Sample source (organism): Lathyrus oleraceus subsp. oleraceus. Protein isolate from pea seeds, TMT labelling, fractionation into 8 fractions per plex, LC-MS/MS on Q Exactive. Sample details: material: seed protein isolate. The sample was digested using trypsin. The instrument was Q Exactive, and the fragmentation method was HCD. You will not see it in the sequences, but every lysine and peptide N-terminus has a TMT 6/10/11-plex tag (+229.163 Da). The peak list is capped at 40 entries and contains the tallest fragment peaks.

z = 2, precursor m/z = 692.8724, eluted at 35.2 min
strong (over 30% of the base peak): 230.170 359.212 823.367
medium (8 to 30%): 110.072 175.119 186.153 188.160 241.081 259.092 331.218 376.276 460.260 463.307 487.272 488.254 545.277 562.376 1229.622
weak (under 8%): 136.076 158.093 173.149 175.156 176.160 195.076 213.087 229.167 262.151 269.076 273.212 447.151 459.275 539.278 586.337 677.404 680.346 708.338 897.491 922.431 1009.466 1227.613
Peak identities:
136.076  immonium Y
230.170  tag ion
331.218  a1
359.212  b1
376.276  y1
460.260  a2
463.307  y2
488.254  b2
545.277  b3
562.376  y3
677.404  y4
680.346  a4
708.338  b4
823.367  b5
897.491  y6
922.431  b6
1009.466  b7
Sequence: EEGYDVSK
How sure: very strong
Monoisotopic mass: 1383.7288 Da; Intensity explained: 67%; Backbone bonds with an ion: 7 of 7; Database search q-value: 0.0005; Precursor neutral mass: 1383.730 Da; Residues whose order the peaks leave open: none